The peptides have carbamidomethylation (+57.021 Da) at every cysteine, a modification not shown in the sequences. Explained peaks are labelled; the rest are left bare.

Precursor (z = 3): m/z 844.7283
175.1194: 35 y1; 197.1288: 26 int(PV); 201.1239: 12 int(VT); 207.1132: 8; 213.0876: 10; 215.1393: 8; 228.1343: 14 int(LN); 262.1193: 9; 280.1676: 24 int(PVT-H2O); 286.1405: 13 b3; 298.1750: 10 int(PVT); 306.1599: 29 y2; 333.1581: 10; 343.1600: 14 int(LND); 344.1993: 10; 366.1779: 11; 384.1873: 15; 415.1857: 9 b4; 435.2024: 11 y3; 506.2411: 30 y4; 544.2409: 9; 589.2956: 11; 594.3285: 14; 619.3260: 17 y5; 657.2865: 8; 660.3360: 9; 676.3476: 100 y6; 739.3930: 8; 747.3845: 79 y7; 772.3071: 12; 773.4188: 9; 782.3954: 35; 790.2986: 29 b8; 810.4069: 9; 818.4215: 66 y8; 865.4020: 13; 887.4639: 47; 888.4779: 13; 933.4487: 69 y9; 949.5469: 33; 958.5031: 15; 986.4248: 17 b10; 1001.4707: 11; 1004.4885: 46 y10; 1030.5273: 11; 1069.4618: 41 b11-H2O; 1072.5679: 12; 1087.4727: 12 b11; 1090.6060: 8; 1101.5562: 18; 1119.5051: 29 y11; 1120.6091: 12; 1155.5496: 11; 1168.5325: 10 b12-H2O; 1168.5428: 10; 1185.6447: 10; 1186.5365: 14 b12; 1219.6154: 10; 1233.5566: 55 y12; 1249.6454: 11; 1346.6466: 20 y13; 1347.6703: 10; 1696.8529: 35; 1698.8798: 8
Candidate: LGDETGGCPVTVLNDADAAGLAEMR
Confidence: confident, 99%
Formula: C103H170N30O40S2
Calculated mass: 2531.1632 Da
Mass error: -0.1 ppm
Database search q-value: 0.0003
From protein: Polyphosphate glucokinase (ppgK, A0ABY3YZ11)

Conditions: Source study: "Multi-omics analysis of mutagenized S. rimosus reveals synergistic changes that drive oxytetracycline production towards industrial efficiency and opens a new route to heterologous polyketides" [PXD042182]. The origin of the sample is Streptomyces rimosus subsp. rimosus. Sample conditions: material: cells. The enzyme used for digestion was trypsin. Spectrometer: Q Exactive HF. Charge deconvolution was applied to those fragments whose charge was readable.